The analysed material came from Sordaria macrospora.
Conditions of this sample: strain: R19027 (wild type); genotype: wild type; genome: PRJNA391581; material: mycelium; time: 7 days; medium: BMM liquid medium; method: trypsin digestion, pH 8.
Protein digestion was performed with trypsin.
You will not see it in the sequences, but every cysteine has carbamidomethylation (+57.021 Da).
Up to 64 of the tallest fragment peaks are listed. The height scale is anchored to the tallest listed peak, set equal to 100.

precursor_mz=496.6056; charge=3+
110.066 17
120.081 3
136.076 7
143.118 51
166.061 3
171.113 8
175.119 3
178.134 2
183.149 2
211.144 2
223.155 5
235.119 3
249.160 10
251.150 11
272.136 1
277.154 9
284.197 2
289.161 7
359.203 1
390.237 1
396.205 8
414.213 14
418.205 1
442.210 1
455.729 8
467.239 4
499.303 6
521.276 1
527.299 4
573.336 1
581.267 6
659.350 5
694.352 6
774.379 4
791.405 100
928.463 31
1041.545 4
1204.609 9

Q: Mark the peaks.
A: 175.119 -> y1 +R, 289.161 -> y2 +N, 418.205 -> y3 +E, 581.267 -> y4 +Y, 694.352 -> y5 +I, 791.405 -> y6 +P, 396.205 -> y6++, 928.463 -> y7 +H, 1041.545 -> y8 +L, 521.276 -> y8++, 1204.609 -> y9 +Y, 659.350 -> y10++ +I, 171.113 -> b2 +GI, 284.197 -> b3 +I, 272.136 -> y2-NH3, 774.379 -> y6-NH3, 455.729 -> y7-H2O++, 143.118 -> a2, 183.149 -> internal-PI-CO, 211.144 -> internal-PI, 223.155 -> internal-LH-CO, 235.119 -> internal-HP, 249.160 -> internal-IY-CO, 251.150 -> internal-LH, 277.154 -> internal-IY, 390.237 -> internal-IIY, 414.213 -> internal-YLH, 527.299 -> internal-IYLH, 136.076 -> immonium Y

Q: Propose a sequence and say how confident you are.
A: GIIYLHPIYENR [99%]